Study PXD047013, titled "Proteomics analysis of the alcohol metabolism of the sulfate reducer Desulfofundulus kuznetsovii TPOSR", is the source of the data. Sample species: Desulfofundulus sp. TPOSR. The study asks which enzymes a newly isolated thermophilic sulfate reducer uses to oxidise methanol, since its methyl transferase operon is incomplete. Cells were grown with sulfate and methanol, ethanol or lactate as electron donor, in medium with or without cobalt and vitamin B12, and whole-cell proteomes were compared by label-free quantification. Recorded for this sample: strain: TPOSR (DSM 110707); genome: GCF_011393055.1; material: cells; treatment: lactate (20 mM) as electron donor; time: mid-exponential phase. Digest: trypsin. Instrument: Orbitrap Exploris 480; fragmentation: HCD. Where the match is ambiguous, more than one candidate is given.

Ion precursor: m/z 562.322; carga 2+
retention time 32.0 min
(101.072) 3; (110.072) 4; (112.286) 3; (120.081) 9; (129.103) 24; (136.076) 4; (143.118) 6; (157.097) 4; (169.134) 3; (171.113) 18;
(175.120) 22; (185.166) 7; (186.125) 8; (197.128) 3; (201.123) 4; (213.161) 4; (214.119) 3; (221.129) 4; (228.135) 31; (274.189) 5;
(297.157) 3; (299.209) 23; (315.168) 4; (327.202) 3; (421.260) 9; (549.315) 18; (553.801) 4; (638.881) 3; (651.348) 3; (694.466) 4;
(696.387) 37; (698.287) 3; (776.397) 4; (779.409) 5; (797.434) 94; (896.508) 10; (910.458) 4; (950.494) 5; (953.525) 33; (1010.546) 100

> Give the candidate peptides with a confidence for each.
1) IGGVTFQFVR | 0.99

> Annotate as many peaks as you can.
* 175.12 = y1+
* 274.19 = y2+
* 421.26 = y3+
* 549.32 = y4+
* 696.39 = y5+
* 797.43 = y6+
* 896.51 = y7+
* 953.53 = y8+
* 1010.55 = y9+
* 171.11 = b2+
* 228.14 = b3+
* 327.20 = b4+
* 143.12 = a2+
* 299.21 = a4+
* 553.80 = p-NH3++
* 129.10 = int. GV-CO
* 157.10 = int. GV
* 201.12 = int. VT
* 214.12 = int. GGV
* 315.17 = int. GGVT
* 101.07 = immonium Q
* 120.08 = immonium F